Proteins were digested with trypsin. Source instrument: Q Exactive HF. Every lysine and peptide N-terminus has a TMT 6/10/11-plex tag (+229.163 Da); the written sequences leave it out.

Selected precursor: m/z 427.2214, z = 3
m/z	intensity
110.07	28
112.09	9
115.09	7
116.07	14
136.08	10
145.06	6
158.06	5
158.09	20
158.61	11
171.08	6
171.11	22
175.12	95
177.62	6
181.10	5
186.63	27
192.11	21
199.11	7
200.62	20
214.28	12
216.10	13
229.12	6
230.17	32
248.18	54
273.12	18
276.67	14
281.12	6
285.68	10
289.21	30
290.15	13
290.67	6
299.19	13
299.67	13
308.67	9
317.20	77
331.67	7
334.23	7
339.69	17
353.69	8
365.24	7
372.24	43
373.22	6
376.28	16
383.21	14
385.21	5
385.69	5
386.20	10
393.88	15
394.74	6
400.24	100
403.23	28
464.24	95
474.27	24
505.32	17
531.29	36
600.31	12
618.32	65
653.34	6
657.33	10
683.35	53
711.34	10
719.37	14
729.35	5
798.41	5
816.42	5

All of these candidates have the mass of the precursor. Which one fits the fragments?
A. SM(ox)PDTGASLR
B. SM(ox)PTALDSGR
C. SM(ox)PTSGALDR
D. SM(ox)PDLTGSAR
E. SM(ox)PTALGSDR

The answer is C, SM(ox)PTSGALDR. Totals of matched b and y ions: 5 for A, 6 for B, 10 for C, 5 for D and 7 for E.

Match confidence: 99%
Fragment annotation:
400.24	b2-CH4SO
464.24	b2
175.12	y1
317.20	b1
618.32	y6
531.29	y5
230.17	whole tag
289.21	a1
403.23	y3
474.27	y4
171.11	PT-CO internal
158.09	y1-NH3
273.12	y2-NH3
719.37	y7
290.15	y2
216.10	SGA internal
600.31	y6-H2O
386.20	y3-NH3
112.09	Imm-R-NH3
199.11	PT internal
145.06	SG internal
229.12	LD internal
816.42	y8
798.41	y8-H2O
181.10	PT-H2O internal